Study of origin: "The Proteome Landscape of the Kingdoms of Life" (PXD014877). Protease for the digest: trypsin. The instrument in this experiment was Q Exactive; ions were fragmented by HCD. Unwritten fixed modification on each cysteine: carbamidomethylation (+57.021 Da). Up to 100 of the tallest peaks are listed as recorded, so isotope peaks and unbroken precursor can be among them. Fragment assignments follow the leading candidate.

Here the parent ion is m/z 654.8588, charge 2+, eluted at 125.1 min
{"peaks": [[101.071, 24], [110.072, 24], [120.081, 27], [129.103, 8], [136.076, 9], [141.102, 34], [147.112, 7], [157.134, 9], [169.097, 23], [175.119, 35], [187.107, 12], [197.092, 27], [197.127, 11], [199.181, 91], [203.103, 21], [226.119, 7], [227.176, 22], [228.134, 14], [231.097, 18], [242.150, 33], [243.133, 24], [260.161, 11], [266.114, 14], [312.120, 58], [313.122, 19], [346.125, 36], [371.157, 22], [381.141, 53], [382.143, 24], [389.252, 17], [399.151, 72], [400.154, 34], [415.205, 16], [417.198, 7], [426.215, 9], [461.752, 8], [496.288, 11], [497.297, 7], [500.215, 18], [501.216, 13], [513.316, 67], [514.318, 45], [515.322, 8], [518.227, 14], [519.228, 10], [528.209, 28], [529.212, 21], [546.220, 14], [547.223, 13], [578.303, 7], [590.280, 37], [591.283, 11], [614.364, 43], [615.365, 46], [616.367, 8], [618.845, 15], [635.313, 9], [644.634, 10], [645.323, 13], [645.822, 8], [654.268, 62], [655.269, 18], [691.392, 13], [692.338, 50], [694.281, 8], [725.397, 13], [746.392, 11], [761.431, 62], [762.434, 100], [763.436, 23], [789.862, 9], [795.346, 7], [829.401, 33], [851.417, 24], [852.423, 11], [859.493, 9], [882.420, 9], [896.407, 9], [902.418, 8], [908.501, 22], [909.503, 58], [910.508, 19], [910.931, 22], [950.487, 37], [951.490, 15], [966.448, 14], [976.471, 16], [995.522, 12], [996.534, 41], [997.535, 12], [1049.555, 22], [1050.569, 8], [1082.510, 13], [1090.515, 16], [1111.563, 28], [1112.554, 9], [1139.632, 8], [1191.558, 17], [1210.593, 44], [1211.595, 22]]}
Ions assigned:
  101.07 Q immonium
  110.07 H immonium
  157.13 a2+
  242.15 y2-H2O+
  243.13 y2-NH3+
  260.16 y2+
  426.22 b7++
  578.30 b5+
  691.39 b6+
  851.42 b7+
  852.42 b7+ isotope
  950.49 b8+
  951.49 b8+ isotope
  996.53 y8+
  997.54 y8+ isotope
  1049.56 b9+
Peptide: ALQQHLCVVQL
Match confidence: 85%
Chemical formula: C57H97N17O16S | Calculated monoisotopic mass: 1307.7020 Da | Error: +0.8 ppm | Explained intensity: 14% | Backbone bonds with an ion: 6 of 10 | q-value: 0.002 | Cleavage: one end was not made by the enzyme | Residues whose order the peaks leave open: A1-Q3, Q4-H5, Q10-L11